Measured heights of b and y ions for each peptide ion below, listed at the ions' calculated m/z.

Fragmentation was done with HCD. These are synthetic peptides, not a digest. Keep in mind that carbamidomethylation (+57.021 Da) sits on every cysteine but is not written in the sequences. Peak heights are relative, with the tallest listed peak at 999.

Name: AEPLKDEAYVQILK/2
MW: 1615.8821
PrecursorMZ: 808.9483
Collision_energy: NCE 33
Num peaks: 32
147.113 394 y(1)
201.087 341 b(2)
260.197 483 y(2)
298.140 246 b(3)
373.281 213 y(3)
392.198 21 b(7)(2+)
411.224 46 b(4)
501.340 225 y(4)
509.248 39 b(9)(2+)
539.319 12 b(5)
558.782 20 b(10)(2+)
600.408 130 y(5)
603.840 424 y(10)(2+)
622.812 27 b(11)(2+)
654.346 149 b(6)
660.382 102 y(11)(2+)
679.354 15 b(12)(2+)
708.909 999 y(12)(2+)
763.471 139 y(6)
773.430 16 y(13)(2+)
783.388 44 b(7)
854.425 69 b(8)
963.551 181 y(8)
1017.489 123 b(9)
1078.578 531 y(9)
1116.557 74 b(10)
1206.673 297 y(10)
1244.616 92 b(11)
1319.757 76 y(11)
1357.700 31 b(12)
1416.810 86 y(12)
1470.784 9 b(13)

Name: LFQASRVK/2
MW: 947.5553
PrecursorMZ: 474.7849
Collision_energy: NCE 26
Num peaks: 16
147.113 37 y(1)
246.181 17 y(2)
261.160 222 b(2)
344.709 257 y(6)(2+)
352.198 8 b(6)(2+)
389.218 92 b(3)
401.732 5 b(7)(2+)
402.282 17 y(3)
418.243 439 y(7)(2+)
460.255 21 b(4)
489.314 149 y(4)
560.352 481 y(5)
688.410 999 y(6)
703.389 34 b(6)
802.457 46 b(7)
835.478 135 y(7)

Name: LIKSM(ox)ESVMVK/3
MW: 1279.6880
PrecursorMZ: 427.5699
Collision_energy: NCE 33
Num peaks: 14
147.113 999 y(1)
227.175 70 b(2)
246.181 339 y(2)
377.222 295 y(3)
442.302 47 b(4)
452.744 44 b(8)(2+)
476.290 80 y(4)
527.767 621 y(9)(2+)
563.322 241 y(5)
584.309 288 y(10)(2+)
692.365 76 y(6)
839.400 46 y(7)
926.432 515 y(8)
1054.527 48 y(9)

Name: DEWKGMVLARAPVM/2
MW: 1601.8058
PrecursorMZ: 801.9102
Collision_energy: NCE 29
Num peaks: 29
150.058 17 y(1)
245.077 122 b(2)
249.127 15 y(2)
346.180 150 y(3)
417.217 63 y(4)
431.156 192 b(3)
559.251 34 b(4)
573.318 113 y(5)
586.836 435 y(11)(2+)
593.805 47 b(10)(2+)
616.273 92 b(5)
629.324 71 b(11)(2+)
644.355 220 y(6)
677.850 59 b(12)(2+)
679.875 358 y(12)(2+)
727.385 256 b(13)(2+)
744.397 102 y(13)(2+)
747.313 96 b(6)
757.439 338 y(7)
846.381 82 b(7)
856.507 278 y(8)
959.466 40 b(8)
987.548 150 y(9)
1030.503 19 b(9)
1044.569 999 y(10)
1172.664 135 y(11)
1186.604 35 b(10)
1257.641 69 b(11)
1358.744 13 y(12)

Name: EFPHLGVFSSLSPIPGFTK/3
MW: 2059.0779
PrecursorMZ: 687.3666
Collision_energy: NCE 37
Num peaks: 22
147.113 30 y(1)
248.160 80 y(2)
275.155 22 y(5)(2+)
277.118 29 b(2)
380.224 13 y(7)(2+)
395.229 44 y(3)
423.740 6 y(8)(2+)
452.250 54 y(4)
464.240 7 b(8)(2+)
511.230 45 b(4)
549.303 999 y(5)
624.314 49 b(5)
662.387 52 y(6)
681.336 37 b(6)
759.440 171 y(7)
780.404 93 b(7)
846.472 119 y(8)
892.491 10 y(17)(2+)
927.472 33 b(8)
959.556 14 y(9)
1014.504 15 b(9)
1101.536 25 b(10)

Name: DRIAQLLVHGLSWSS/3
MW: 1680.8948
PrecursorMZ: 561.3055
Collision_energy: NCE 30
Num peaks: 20
106.050 507 y(1)
193.082 446 y(2)
272.135 19 b(2)
349.203 33 b(6)(2+)
379.161 21 y(3)
385.219 21 b(3)
405.745 22 b(7)(2+)
455.279 21 b(8)(2+)
456.257 17 b(4)
523.809 305 b(9)(2+)
552.320 631 b(10)(2+)
584.315 117 b(5)
608.862 570 b(11)(2+)
652.378 999 b(12)(2+)
697.399 113 b(6)
745.417 152 b(13)(2+)
788.933 151 b(14)(2+)
810.483 138 b(7)
909.552 268 b(8)
1046.611 63 b(9)